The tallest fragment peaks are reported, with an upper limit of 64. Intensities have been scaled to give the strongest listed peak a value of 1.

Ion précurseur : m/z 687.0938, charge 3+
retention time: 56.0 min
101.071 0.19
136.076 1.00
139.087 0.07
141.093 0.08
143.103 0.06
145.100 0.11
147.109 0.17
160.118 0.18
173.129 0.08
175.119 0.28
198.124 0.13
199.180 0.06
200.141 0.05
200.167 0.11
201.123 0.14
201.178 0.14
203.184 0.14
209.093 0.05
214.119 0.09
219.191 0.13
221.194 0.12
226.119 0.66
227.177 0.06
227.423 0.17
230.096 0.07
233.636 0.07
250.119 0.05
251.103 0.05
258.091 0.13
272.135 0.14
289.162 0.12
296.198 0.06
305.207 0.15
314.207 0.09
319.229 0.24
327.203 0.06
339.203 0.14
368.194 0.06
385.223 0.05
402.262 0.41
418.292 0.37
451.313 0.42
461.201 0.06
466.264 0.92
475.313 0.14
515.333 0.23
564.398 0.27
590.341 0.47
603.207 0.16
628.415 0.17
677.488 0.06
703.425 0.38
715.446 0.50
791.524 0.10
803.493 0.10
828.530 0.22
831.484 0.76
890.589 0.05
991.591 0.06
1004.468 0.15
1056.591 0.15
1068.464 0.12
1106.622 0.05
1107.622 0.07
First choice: [iTRAQ8plex]-IGDLQPQIVNLLK[iTRAQ8plex]
Estimated probability: 0.99
Modified residues: an iTRAQ 8-plex tag on the N-terminus and an iTRAQ 8-plex tag on K13
Calculated mass: 2058.2662 Da
Error: -3.2 ppm
Share of listed intensity explained: 30%
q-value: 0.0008
Measured neutral mass: 2058.260 Da
Explained peaks:
101.071  imm(Q)
327.203  internal IVN
339.203  internal LQP
418.292  b1
451.313  y1
475.313  b2
564.398  y2
590.341  b3
677.488  y3
703.425  b4
791.524  y4
803.493  a5
831.484  b5
890.589  y5
1056.591  b7

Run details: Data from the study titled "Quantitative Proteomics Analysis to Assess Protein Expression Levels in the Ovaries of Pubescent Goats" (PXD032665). The sample material stems from Capra hircus. Sample conditions: strain: Anhui white goat; material: ovary; itraq mix: prepubertal and pubertal ovaries. Enzymatic digestion was performed using trypsin. What were the spectra measured on? Q Exactive HF.